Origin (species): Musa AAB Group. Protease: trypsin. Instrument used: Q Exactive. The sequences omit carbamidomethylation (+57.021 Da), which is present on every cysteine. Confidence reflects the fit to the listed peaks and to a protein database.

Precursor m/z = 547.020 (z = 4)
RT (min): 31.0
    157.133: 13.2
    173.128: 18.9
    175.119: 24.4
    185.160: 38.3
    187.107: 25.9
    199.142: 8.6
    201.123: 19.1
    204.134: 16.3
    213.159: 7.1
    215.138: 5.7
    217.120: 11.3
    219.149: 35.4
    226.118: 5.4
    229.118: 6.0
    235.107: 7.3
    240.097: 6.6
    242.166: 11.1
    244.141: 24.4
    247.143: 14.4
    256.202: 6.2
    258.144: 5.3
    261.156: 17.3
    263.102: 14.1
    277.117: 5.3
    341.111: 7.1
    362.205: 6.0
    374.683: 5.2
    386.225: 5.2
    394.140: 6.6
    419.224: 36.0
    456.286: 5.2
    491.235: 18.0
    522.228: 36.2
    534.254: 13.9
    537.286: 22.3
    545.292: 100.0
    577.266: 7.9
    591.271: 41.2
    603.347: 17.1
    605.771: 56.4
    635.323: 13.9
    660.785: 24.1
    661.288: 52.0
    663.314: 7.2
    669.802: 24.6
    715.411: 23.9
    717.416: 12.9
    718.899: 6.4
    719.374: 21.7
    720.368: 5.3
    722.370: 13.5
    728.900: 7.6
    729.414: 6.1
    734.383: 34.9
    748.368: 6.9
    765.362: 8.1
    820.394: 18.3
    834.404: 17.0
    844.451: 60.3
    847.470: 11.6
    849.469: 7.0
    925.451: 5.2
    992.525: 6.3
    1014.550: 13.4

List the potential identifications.
VIKDFMIQGGDFDKGN[+0.9840]GTGGK, 0.99

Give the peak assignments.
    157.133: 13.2 [none]
    173.128: 18.9 [none]
    175.119: 24.4 [none]
    185.160: 38.3 [none]
    187.107: 25.9 [y2-NH3]
    199.142: 8.6 [none]
    201.123: 19.1 [none]
    204.134: 16.3 [y2]
    213.159: 7.1 [b2]
    215.138: 5.7 [none]
    217.120: 11.3 [none]
    219.149: 35.4 [none]
    226.118: 5.4 [none]
    229.118: 6.0 [none]
    235.107: 7.3 [int. DF-CO]
    240.097: 6.6 [none]
    242.166: 11.1 [none]
    244.141: 24.4 [none]
    247.143: 14.4 [none]
    256.202: 6.2 [none]
    258.144: 5.3 [none]
    261.156: 17.3 [y3]
    263.102: 14.1 [int. DF]
    277.117: 5.3 [none]
    341.111: 7.1 [none]
    362.205: 6.0 [y4]
    374.683: 5.2 [none]
    386.225: 5.2 [none]
    394.140: 6.6 [int. DFM]
    419.224: 36.0 [y5]
    456.286: 5.2 [b4]
    491.235: 18.0 [y10++]
    522.228: 36.2 [none]
    534.254: 13.9 [y6]
    537.286: 22.3 [none]
    545.292: 100.0 [b10++]
    577.266: 7.9 [y12++]
    591.271: 41.2 [y7]
    603.347: 17.1 [b5]
    605.771: 56.4 [y13++]
    635.323: 13.9 [none]
    660.785: 24.1 [y14-H2O++]
    661.288: 52.0 [y14-NH3++]
    663.314: 7.2 [none]
    669.802: 24.6 [y14++]
    715.411: 23.9 [none]
    717.416: 12.9 [none]
    718.899: 6.4 [none]
    719.374: 21.7 [y8]
    720.368: 5.3 [none]
    722.370: 13.5 [none]
    728.900: 7.6 [none]
    729.414: 6.1 [none]
    734.383: 34.9 [b6]
    748.368: 6.9 [none]
    765.362: 8.1 [none]
    820.394: 18.3 [none]
    834.404: 17.0 [y9]
    844.451: 60.3 [none]
    847.470: 11.6 [b7]
    849.469: 7.0 [none]
    925.451: 5.2 [none]
    992.525: 6.3 [none]
    1014.550: 13.4 [b9-H2O]

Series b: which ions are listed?
b2, b4, b5, b6, b7 and b10.

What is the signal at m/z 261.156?
mz=261.156; ion=y3; description=the last 3 residues (GGK), charge 1+

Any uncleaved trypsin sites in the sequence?
Yes: after K3 and K14 (2 in all).